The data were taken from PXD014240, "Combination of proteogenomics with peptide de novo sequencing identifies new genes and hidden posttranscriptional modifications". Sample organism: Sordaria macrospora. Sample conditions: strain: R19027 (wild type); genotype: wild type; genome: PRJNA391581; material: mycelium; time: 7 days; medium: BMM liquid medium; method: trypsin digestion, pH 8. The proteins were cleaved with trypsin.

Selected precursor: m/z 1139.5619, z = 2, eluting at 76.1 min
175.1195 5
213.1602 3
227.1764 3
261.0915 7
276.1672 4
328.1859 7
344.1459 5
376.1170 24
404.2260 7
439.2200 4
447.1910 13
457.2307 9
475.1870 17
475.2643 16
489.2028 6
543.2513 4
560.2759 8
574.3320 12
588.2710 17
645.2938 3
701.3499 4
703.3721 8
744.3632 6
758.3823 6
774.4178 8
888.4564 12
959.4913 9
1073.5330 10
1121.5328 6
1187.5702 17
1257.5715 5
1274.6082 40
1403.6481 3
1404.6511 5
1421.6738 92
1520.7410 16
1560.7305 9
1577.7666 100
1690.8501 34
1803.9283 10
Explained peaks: 175.1195 [y1] | 213.1602 [VL internal] | 227.1764 [LI internal] | 261.0915 [b2] | 276.1672 [y2] | 328.1859 [DVL internal] | 344.1459 [EDV internal] | 376.1170 [b3] | 404.2260 [y3] | 447.1910 [a4] | 457.2307 [EDVL internal] | 475.1870 [b4] | 475.2643 [y4] | 560.2759 [a5] | 574.3320 [y5] | 588.2710 [b5] | 701.3499 [b6] | 703.3721 [y6] | 758.3823 [b7] | 774.4178 [y7] | 888.4564 [y8] | 959.4913 [y9] | 1073.5330 [y10] | 1187.5702 [y11] | 1257.5715 [y12-17] | 1274.6082 [y12] | 1403.6481 [y13-18] | 1404.6511 [y13-17] | 1421.6738 [y13] | 1520.7410 [y14] | 1560.7305 [y15-17] | 1577.7666 [y15] | 1690.8501 [y16] | 1803.9283 [y17]
Top candidate: MEDVLIGVFSNNANAEVAQTR
Match confidence: very strong
Theoretical neutral mass: 2277.1059 Da | Explained intensity: 95% | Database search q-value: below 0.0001 | Protein: Uncharacterized protein (SMACR_07603, A0A8S8ZY62) | Position in protein: 204-224 | Organism: Sordaria macrospora